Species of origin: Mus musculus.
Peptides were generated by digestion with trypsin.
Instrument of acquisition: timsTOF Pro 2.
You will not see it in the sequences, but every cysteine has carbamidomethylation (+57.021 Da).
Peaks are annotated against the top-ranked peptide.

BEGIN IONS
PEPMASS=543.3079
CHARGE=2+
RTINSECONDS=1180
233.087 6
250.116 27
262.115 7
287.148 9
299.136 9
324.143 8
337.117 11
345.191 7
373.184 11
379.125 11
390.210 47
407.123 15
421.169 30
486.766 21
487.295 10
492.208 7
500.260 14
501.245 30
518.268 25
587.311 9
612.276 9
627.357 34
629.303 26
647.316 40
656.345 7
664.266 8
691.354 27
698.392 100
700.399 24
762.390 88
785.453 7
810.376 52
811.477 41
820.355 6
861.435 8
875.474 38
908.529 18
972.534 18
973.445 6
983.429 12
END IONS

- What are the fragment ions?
  698.392,b7
762.390,y7
811.477,y8-64
875.474,y8
627.357,y6-64
691.354,y6
486.766,y9^2
908.529,y9-64
972.534,y9
373.184,y7-17^2
487.295,y4

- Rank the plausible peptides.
  IPIAGM[+15.9949]VVNR
Probability: 99%

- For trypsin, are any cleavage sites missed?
  Missed cleavages: none.

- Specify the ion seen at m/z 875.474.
  The identity of the m/z 875.474 peak is y8: the last 8 residues (IAGMVVNR), charge 1+.

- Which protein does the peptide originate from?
  Rho guanine nucleotide exchange factor 6 (Arhgef6, Q8K4I3), residues 495 to 504.